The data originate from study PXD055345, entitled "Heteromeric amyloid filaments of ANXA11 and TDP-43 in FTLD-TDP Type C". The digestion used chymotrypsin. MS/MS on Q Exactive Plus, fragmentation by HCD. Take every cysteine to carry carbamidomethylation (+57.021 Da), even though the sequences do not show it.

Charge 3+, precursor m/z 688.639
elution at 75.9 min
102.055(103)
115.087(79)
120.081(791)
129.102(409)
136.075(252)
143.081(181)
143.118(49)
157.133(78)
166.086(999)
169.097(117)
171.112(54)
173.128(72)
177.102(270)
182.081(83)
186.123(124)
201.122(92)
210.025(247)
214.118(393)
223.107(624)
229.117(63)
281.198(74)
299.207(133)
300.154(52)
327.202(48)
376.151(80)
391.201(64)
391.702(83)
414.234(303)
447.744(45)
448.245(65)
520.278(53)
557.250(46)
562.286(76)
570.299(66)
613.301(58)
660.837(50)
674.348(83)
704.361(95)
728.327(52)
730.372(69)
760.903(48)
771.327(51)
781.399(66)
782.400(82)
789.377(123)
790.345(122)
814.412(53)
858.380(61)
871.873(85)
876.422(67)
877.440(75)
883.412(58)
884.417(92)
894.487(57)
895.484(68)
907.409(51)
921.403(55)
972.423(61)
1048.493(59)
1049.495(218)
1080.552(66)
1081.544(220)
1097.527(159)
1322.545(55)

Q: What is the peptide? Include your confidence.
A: GKLDPYDSSEDDKEYVGF
How sure: 0.99

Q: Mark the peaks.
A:
mz,ion
166.086,y(1)
223.107,y(2)
972.423,y(8)
186.123,b(2)
299.207,b(3)
414.234,b(4)
674.348,b(6)
789.377,b(7)
1322.545,b(12)
790.345,b(14)^2
871.873,b(15)^2
921.403,b(16)^2
169.097,b(2)-NH3
281.198,b(3)-H2O
201.122,int LD-CO
229.117,int LD
376.151,int DPY
520.278,int KEYV
102.055,imm(E)
120.081,imm(F)
136.075,imm(Y)
Probable co-eluting peptide: AAALGDGKEPEGIF, charge 2, m/z 687.85; its peaks: b(2) 143.081, b(3) 214.118, b(4) 327.202, y(5) 562.286, y(10) 1048.493